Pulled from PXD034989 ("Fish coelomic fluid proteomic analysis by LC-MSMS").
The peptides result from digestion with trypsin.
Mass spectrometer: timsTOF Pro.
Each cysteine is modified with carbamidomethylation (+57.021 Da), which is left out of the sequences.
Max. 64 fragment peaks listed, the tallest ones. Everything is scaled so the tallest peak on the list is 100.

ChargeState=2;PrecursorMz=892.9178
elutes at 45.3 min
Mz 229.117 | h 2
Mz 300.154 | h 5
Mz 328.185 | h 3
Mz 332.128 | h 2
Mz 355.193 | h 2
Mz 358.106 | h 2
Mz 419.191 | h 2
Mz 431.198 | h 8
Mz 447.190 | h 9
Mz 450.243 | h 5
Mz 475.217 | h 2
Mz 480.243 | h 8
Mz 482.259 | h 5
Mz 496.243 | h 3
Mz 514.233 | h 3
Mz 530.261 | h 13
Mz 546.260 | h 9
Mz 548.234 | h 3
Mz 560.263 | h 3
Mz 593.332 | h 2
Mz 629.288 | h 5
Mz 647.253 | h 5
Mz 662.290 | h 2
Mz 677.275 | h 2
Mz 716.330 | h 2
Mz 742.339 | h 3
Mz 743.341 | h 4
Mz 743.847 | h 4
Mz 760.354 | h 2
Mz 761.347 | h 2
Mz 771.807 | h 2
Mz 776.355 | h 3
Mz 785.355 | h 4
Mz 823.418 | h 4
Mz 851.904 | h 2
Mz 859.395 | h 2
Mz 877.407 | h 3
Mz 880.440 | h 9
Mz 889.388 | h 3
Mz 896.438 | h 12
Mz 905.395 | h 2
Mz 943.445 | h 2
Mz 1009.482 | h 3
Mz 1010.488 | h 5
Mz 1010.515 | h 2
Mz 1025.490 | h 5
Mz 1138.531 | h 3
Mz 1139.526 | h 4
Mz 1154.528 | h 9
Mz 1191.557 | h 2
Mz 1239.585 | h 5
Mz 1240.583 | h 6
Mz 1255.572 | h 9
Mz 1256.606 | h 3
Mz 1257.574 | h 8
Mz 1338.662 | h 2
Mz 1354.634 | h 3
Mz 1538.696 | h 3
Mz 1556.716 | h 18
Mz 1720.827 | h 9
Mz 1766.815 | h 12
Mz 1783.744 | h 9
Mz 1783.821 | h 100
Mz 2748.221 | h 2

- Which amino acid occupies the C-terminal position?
  It is lysine (K).

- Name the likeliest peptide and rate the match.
  VEAM(+15.99)VTEEGTEITMTK (fairly high); or VEAMVTEEGTEITM(+15.99)TK (very low)

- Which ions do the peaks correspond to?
  229.12 b(2)
300.15 b(3)
447.19 b(4)
480.24 y(4)
482.26 b(5)-CH4SO
496.24 y(9)-H2O^2
546.26 b(5)
593.33 y(5)
629.29 b(6)-H2O
743.34 y(13)^2
743.85 y(13)^2 13C
776.36 b(7)
823.42 y(7)
880.44 y(8)
905.40 b(8)
1009.48 y(9)
1138.53 y(10)
1239.59 y(11)
1240.58 y(11) 13C
1338.66 y(12)
1538.70 y(14)-H2O
1556.72 y(14)

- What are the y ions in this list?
  y4, y5, y7, y8, y9, y10, y11, y12, y13 and y14.

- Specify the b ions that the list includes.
  b2, b3, b4, b5, b7 and b8.

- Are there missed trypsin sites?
  Zero missed sites.

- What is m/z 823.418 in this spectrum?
  The peak at m/z 823.418 is the ion y(7), which here means the last 7 residues (TEITMTK), charge 1+.